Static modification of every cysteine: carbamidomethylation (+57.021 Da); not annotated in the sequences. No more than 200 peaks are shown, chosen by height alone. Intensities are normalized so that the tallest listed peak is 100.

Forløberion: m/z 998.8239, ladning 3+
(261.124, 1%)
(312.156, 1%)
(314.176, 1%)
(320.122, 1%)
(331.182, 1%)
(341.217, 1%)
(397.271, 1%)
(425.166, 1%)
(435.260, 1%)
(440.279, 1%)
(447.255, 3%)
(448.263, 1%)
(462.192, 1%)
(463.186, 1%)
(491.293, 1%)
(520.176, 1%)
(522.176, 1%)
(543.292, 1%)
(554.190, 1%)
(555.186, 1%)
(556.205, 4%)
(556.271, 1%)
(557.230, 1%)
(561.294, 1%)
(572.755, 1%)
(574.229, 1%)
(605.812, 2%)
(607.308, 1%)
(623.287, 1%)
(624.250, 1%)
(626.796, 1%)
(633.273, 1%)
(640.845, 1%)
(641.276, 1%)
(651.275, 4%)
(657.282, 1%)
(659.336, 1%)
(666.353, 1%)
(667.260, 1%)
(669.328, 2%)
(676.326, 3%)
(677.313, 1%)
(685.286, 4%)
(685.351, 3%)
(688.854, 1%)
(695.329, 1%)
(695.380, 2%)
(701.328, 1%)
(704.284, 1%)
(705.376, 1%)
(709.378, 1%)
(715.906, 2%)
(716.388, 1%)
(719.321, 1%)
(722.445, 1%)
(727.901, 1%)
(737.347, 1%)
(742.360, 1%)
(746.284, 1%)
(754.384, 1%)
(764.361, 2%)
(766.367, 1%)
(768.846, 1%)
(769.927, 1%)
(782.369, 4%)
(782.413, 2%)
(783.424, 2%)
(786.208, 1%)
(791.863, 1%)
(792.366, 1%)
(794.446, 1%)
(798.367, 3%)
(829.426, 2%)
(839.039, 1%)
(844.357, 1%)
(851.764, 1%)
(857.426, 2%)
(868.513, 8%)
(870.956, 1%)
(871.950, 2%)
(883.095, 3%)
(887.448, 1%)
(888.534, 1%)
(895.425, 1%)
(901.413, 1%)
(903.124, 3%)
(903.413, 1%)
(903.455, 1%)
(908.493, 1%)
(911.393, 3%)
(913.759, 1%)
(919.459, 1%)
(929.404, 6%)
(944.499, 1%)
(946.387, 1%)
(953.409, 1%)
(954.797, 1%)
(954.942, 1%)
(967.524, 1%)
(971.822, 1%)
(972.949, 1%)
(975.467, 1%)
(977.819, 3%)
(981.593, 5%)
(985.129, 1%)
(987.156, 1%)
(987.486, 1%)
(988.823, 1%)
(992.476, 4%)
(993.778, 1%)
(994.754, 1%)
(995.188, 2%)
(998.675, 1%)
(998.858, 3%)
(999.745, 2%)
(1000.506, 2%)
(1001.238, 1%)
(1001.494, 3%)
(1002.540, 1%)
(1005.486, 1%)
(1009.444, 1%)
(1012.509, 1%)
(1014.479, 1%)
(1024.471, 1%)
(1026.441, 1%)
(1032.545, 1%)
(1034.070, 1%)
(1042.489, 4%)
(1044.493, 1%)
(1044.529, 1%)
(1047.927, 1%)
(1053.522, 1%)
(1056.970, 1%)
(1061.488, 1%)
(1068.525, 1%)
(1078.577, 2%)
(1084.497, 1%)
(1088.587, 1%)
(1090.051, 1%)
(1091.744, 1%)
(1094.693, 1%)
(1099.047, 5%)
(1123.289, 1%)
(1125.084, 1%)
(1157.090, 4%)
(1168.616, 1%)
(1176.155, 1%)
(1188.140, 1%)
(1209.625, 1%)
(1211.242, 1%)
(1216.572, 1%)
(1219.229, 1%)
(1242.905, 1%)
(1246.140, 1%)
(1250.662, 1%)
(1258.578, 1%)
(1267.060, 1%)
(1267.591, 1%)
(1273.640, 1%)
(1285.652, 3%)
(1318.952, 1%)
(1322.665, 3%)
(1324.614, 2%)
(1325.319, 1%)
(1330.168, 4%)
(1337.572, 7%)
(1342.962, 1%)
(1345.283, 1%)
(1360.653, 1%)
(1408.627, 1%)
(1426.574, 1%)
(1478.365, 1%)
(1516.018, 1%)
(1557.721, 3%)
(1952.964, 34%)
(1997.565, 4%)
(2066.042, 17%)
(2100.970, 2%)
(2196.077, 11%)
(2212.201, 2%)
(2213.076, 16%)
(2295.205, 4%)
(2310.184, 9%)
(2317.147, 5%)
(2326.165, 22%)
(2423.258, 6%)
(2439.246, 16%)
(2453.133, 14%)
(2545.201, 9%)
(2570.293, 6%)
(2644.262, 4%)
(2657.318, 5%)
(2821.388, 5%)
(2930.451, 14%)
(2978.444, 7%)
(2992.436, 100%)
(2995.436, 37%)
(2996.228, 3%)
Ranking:
  SSYSMLLM(+15.99)LPDVM(+15.99)ATLENAISPNHVTK (confidence 0.60)
  SSYSM(+15.99)LLMLPDVM(+15.99)ATLENAISPNHVTK (confidence 0.30)
Measured neutral mass: 2993.450 Da
Fragment assignments (best match):
- 312.156: PDV internal
- 320.122: b(3)-H2O
- 425.166: b(4)
- 556.205: b(5)
- 651.275: b(6)-H2O
- 695.380: y(6)
- 764.361: b(7)-H2O
- 782.369: b(7)
- 782.413: y(7)
- 870.956: y(16)++
- 901.413: a(8)
- 911.393: b(8)-H2O
- 919.459: y(17)-H2O++
- 929.404: b(8)
- 1024.471: b(9)-H2O
- 1042.489: b(9)
- 1209.625: y(11)
- 1285.652: y(23)++
- 1324.614: b(24)++
- 1952.964: y(18)
- 2066.042: y(19)
- 2196.077: y(20)-NH3
- 2326.165: y(21)
- 2439.246: y(22)
- 2570.293: y(23)
- 2657.318: y(24)

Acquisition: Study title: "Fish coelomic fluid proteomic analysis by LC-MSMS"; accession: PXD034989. Protease for the digest: trypsin. The spectra were recorded on timsTOF Pro.